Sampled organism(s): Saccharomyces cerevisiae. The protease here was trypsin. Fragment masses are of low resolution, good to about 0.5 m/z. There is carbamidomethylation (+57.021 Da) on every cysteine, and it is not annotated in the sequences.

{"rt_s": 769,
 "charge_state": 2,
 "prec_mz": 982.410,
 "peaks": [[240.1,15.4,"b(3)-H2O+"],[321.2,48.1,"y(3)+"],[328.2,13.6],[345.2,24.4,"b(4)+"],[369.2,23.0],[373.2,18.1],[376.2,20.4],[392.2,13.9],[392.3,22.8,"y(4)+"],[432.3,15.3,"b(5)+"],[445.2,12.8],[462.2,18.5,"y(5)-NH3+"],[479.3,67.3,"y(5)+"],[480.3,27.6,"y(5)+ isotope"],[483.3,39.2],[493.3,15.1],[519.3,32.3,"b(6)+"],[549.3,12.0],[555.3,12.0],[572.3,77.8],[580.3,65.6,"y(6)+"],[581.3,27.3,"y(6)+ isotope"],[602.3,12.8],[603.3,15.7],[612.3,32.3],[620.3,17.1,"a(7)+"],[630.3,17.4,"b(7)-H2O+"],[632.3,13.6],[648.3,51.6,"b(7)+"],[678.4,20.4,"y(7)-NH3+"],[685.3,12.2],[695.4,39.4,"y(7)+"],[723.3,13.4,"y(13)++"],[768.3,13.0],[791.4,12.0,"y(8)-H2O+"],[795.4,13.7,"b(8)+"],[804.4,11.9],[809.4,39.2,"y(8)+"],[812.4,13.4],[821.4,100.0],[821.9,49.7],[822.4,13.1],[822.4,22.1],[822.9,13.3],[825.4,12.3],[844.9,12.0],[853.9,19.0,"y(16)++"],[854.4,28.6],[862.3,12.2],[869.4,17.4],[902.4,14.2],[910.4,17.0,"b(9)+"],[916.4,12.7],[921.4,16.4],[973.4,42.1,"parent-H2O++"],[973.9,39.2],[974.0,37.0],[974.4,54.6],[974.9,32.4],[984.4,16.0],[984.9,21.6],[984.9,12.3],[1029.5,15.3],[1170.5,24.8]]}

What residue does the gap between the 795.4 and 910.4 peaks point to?
Gap: 115.0 | Match: aspartate (D) | Residue mass: 115.0

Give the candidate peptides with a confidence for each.
SGLSSSEFDNMNDTSASKS - 99%